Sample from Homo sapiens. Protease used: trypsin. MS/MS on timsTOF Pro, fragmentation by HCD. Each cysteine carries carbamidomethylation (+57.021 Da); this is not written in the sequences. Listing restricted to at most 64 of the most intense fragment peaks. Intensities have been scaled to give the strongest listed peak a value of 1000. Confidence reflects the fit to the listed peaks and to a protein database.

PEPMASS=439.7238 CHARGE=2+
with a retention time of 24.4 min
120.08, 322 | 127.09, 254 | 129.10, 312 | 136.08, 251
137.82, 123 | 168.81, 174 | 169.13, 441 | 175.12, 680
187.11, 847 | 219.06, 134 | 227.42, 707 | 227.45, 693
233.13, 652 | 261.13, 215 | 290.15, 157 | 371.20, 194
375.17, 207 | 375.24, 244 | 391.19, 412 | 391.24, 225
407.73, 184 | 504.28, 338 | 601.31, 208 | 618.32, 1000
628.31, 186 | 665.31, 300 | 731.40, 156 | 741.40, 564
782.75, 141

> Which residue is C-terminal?
Arginine, i.e. R.

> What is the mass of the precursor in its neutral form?
Result 877.433 Da; calc: (m/z − 1.00728) × 2.

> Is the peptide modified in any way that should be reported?
Yes. On the peptide: oxidation on M1.

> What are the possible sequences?
M[Oxidation]LNLTDR
Estimated confidence: very high, 99%

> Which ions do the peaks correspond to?
y(5)	618.32
y(1)	175.12
a(2)	233.13
y(3)	391.19
y(4)	504.28
b(2)	261.13
b(3)	375.17
p-CH4SO++	407.73
y(2)	290.15
y(6)	731.40

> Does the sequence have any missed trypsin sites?
No site was missed.

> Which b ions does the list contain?
b2 and b3.